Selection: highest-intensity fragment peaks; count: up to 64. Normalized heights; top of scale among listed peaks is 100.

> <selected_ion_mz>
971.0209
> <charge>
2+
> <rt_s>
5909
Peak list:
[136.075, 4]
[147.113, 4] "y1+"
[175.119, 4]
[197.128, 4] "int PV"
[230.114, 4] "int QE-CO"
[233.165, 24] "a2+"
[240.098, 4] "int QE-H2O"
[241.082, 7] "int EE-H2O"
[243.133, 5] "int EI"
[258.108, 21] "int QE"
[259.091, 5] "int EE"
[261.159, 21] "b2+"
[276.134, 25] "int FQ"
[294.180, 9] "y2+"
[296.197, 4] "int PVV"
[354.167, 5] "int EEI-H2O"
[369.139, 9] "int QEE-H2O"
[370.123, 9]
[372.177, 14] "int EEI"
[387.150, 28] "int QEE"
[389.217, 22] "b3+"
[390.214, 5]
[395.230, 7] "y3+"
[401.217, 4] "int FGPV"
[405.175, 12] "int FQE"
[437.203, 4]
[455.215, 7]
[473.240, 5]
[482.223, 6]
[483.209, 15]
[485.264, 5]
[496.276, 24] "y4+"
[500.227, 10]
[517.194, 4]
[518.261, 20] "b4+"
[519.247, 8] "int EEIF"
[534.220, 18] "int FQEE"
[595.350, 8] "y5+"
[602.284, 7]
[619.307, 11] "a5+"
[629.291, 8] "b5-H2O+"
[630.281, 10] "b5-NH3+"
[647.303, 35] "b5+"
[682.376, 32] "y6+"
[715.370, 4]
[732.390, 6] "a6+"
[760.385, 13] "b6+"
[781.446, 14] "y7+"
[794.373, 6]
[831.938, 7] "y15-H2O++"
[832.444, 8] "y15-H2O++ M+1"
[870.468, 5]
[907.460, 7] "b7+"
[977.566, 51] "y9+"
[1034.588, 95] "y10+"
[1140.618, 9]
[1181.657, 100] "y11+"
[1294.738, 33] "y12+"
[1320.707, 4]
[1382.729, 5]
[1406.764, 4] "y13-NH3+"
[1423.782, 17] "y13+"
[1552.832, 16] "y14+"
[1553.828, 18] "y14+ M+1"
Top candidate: IFQEEIFGPVVSVTTFK
Chance of being right: 0.99
Close rivals: none
Molecular formula: C93H141N19O26; Monoisotopic mass: 1940.0295 Da; Intensity explained: 87%; Bonds covered: 14 of 16; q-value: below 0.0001; Protein: Aldehyde dehydrogenase (adh, A1B4L2); Location: 400-416; Organism: Paracoccus denitrificans; Observed mass: 1940.027 Da; Residues the ladder does not order: I1-F2, P9-V10

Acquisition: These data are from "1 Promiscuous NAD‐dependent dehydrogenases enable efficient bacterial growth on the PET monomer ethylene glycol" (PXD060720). Sample from Paracoccus denitrificans SD1. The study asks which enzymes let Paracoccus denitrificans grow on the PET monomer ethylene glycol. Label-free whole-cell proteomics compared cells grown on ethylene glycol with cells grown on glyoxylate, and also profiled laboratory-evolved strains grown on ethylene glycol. Conditions of this sample: material: cells. Protein cleavage by trypsin. Acquired on Orbitrap Exploris 480 with HCD.